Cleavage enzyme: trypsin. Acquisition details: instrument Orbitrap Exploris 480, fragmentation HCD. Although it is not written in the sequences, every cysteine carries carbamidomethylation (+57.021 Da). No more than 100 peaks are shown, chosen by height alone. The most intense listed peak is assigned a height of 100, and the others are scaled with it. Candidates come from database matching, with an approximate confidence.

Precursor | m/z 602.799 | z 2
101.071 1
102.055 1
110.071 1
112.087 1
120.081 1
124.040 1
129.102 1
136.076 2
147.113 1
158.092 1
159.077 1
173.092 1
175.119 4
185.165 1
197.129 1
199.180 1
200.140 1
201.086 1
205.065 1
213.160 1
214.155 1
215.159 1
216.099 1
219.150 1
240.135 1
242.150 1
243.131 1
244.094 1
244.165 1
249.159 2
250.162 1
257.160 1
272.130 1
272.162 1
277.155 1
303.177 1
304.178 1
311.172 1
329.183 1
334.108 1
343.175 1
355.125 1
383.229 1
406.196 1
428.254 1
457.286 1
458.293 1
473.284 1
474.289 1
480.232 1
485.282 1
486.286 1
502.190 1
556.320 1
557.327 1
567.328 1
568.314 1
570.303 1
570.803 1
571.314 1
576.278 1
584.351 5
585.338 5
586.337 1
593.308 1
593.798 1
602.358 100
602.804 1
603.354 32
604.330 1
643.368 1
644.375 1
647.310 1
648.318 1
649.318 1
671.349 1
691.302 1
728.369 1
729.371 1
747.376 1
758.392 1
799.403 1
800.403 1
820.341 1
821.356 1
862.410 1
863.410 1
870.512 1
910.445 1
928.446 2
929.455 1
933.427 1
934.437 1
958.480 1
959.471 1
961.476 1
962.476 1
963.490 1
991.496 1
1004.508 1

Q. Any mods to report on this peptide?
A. No, nothing to report.

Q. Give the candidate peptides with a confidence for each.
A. YLEAGDAPAAAR
Confidence in the match: 99%

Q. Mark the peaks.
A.
175.119 y1
249.159 a2
928.446 y10
136.076 Imm-Y
602.804 prec^2
799.403 y9
728.369 y8
277.155 b2
556.320 y6
485.282 y5
929.455 y10+i
800.403 y9+i
593.798 prec-H2O^2
406.196 b3
729.371 y8+i
158.092 y1-NH3
244.094 AGD internal
102.055 Imm-E
311.172 APAA internal
240.135 APA internal
112.087 Imm-R-NH3
250.162 a2+i
671.349 y7
910.445 y10-H2O
557.327 y6+i
486.286 y5+i

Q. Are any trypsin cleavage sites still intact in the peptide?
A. There are none.

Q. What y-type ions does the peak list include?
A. y1, y5, y6, y7, y8, y9 and y10.